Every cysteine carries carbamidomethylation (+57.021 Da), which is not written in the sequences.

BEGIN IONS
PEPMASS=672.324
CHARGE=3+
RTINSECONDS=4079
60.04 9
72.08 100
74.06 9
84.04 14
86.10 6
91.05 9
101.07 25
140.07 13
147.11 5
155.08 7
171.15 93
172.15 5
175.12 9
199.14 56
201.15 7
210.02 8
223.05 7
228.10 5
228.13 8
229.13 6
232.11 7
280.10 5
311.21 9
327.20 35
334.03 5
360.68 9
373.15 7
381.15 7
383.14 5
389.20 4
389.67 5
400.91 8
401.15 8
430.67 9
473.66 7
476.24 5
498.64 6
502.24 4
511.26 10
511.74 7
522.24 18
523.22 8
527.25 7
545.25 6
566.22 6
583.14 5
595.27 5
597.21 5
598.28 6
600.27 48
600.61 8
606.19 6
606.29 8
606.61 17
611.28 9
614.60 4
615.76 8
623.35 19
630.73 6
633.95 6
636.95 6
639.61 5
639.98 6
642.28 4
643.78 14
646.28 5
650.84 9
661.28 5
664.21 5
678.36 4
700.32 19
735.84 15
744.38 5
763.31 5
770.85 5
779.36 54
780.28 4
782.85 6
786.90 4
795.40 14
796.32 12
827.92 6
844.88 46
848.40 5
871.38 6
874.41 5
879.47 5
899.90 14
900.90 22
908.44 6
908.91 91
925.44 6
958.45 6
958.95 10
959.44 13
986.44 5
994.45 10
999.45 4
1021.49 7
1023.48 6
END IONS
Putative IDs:
1) VVQMSALGADPEGDTAYIR + a sodium ion in place of a proton (+21.982 Da) (site open) (90%)
Source protein: Complex I NDUFA9 subunit family protein (HFX_2262, I3R6U0)
Protein positions: 108-126
Annotated peaks:
mz,ion
175.12,y1
623.35,y5
795.40,y7
1021.49,y9
643.78,y12++
700.32,y13++
735.84,y14++
779.36,y15++
844.88,y16++
908.91,y17++
958.45,y18++
199.14,b2
327.20,b3
994.45,b10
360.68,y6-H2O++
389.20,y7-H2O++
502.24,y9-H2O++
770.85,y15-NH3++
899.90,y17-H2O++
171.15,a2
228.13,internal VQ
72.08,imm(V)
74.06,imm(T)
84.04,imm(E-H2O)
86.10,imm(L/I)
101.07,imm(Q)
958.95,y18++ isotope

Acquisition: The biological source of the sample is Haloferax mediterranei ATCC 33500. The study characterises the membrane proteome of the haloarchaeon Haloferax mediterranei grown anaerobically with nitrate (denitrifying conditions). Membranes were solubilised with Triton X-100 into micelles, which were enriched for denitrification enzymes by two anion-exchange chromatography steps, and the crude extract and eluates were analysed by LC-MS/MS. Recorded for this sample: strain: R-4 (ATCC 33500); material: membrane fraction (detergent micelles); genotype: wild type; treatment: anaerobic with 50 mM nitrate (denitrifying); time: 6 days anaerobic incubation; medium: 20% salt water with 0.5% yeast extract; extract: Triton X-100 solubilised membrane proteins; method: reversed-phase peptide LC, positive ESI QTOF, Auto MS/MS. Proteins were cut into peptides with trypsin. Tandem mass spectra were obtained by CID.